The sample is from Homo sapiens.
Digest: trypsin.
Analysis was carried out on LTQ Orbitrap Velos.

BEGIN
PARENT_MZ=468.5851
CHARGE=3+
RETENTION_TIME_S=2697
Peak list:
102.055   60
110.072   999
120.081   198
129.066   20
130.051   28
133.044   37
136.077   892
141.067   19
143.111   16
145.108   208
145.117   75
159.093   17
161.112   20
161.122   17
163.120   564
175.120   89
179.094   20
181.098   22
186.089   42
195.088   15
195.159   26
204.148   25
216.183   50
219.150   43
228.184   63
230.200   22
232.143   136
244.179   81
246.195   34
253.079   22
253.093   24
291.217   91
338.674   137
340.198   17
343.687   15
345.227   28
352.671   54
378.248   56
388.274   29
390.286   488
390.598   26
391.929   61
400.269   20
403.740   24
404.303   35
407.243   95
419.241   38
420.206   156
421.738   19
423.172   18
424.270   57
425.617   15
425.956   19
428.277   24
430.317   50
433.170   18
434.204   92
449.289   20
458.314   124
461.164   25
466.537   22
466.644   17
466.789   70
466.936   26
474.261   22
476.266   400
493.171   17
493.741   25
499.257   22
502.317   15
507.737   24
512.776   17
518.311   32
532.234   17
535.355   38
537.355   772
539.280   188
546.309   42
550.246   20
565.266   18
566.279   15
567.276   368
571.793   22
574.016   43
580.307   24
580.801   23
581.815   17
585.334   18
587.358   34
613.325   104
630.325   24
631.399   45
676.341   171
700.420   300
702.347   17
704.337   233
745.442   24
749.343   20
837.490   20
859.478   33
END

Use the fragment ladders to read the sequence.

Given a precursor m/z of 468.5851 and a charge of 3+, the neutral mass equals 1402.733 Da.

y ions read from the C-terminal end; the starting point is water plus a proton (19.018):
y1 291.217: +272.199 = K(+144.10)
y2 390.286: +99.069 = V
y3 537.355: +147.069 = F
y4 700.420: +163.065 = Y
Step from the final y ion to the whole peptide (MH+): 703.32 = an unassigned stretch

b ladder, starting at 1.007 for a proton, read from the N-terminus:
b1 244.179: +243.172 = V with the terminal +144.10
b2 407.243: +163.064 = Y
b3 567.276: +160.033 = C(+57.02)
b4 704.337: +137.061 = H

(itraq4)-VYC(cam)HYFVK(itraq4) matches; calculated mass 1402.731 Da.

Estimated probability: 99%
Explained peaks: 291.217 = y1 | 390.286 = y2 | 537.355 = y3 | 700.420 = y4 | 419.241 = y5(2+) | 499.257 = y6(2+) | 244.179 = b1 | 407.243 = b2 | 567.276 = b3 | 704.337 = b4 | 352.671 = b4(2+) | 434.204 = b5(2+) | 507.737 = b6(2+) | 216.183 = a1 | 539.280 = a3 | 676.341 = a4 | 461.164 = YC(cam)H internal | 110.072 = immonium H | 120.081 = immonium F | 133.044 = immonium C(cam) | 136.077 = immonium Y | 145.108 = whole tag